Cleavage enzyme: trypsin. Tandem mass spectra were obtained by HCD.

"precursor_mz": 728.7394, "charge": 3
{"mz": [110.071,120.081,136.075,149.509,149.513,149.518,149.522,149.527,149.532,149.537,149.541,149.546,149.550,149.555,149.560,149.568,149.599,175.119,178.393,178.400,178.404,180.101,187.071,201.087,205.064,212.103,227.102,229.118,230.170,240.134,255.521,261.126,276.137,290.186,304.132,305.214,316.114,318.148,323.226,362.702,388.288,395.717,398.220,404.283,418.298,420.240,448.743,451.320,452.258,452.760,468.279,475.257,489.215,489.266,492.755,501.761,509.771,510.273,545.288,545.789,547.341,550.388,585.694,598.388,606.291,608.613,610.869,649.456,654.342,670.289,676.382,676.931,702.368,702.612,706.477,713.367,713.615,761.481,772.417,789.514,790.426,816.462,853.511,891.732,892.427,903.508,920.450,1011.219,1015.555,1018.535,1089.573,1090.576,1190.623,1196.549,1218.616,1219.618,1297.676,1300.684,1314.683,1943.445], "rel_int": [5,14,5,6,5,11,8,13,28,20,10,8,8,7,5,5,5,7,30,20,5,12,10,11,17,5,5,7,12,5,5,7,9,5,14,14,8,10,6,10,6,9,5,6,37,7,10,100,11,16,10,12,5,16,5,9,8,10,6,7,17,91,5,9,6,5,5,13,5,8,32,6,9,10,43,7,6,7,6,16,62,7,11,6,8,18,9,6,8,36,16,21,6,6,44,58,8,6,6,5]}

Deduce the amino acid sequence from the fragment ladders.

The precursor is at m/z 728.7394, its charge is 3+, and its neutral mass is 2183.196 Da.

Stepping through the y ions from the C-terminus, beginning from water plus a proton (19.018):
y1 451.320: +432.302 = K(+304.21)
y2 550.388: +99.068 = V
y3 649.456: +99.068 = V
y4 706.477: +57.021 = G
y5 853.511: +147.034 = M(+15.99)
Subtract the last y ion from the whole peptide (MH+): 1330.69 = an open gap

b ions read from the N-terminal end; the starting point is a proton (1.007):
b1 418.298: +417.291 = L/I with the terminal +304.21
b2 547.341: +129.043 = E
b3 676.382: +129.041 = E
b4 790.426: +114.044 = N
b5 903.508: +113.082 = L/I
b6 1018.535: +115.027 = D
b7 1089.573: +71.038 = A
b8 1218.616: +129.043 = E

Joining the ladders at b 1218.616 and y 853.511: 113.08 = L/I

The matched sequence, [TMTpro]-IEENLDAEIM[Oxidation]GVVK[TMTpro], has a theoretical mass of 2183.200 Da. The mass differences alone cannot distinguish L from I.

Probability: 99%
Peak annotations: internal-M[Oxidation]GV at 304.132 | intact tag at 305.214 | internal-DAE at 316.114 | internal-IM[Oxidation]G at 318.148 | b1 at 418.298 | y1 at 451.320 | b2 at 547.341 | y2 at 550.388 | y3 at 649.456 | b3 at 676.382 | y4 at 706.477 | b4-H2O at 772.417 | y5-CH4SO at 789.514 | b4 at 790.426 | y5 at 853.511 | b5 at 903.508 | b6 at 1018.535 | b7 at 1089.573 | b7 isotope at 1090.576 | a8 at 1190.623 | b8 at 1218.616 | b8 isotope at 1219.618 | b9-NH3 at 1314.683